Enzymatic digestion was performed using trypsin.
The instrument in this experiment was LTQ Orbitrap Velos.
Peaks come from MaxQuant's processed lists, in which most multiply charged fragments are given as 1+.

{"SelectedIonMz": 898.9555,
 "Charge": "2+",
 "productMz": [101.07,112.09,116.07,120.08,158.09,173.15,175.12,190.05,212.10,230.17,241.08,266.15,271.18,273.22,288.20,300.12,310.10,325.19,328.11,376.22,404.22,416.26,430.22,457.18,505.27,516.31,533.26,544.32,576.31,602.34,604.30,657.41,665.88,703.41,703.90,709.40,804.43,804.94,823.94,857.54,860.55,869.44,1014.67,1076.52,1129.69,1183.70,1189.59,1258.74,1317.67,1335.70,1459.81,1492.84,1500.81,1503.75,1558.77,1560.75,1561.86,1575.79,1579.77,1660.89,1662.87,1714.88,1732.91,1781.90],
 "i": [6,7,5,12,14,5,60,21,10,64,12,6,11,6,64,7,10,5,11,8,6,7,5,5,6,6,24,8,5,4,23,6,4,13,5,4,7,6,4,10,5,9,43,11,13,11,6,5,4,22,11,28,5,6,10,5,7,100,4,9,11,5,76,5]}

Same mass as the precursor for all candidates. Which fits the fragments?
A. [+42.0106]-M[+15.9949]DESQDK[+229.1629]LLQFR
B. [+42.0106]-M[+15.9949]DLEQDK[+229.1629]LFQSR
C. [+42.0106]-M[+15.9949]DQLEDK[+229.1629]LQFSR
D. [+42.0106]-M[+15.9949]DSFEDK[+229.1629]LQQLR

D
Count the b and y ions that match: 4 for A, 4 for B, 4 for C and 12 for D.

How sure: very high, 99%
What each peak is: intact tag at 230.17 | y2 at 288.20 | y1 at 175.12 | y6 at 1014.67 | y10 at 1492.84 | b1 at 190.05 | y1-NH3 at 158.09 | y9^2 at 703.41 | y7 at 1129.69 | imm. F at 120.08 | b2-CH4SO at 241.08 | y2-NH3 at 271.18 | b3-CH4SO at 328.11 | y4 at 544.32 | y3 at 416.26 | imm. R-NH3 at 112.09 | y11^2 at 804.43 | y5 at 657.41 | b8-CH4SO at 1189.59 | imm. Q at 101.07 | y8 at 1258.74 | internal-EDK[+229.1629] at 602.34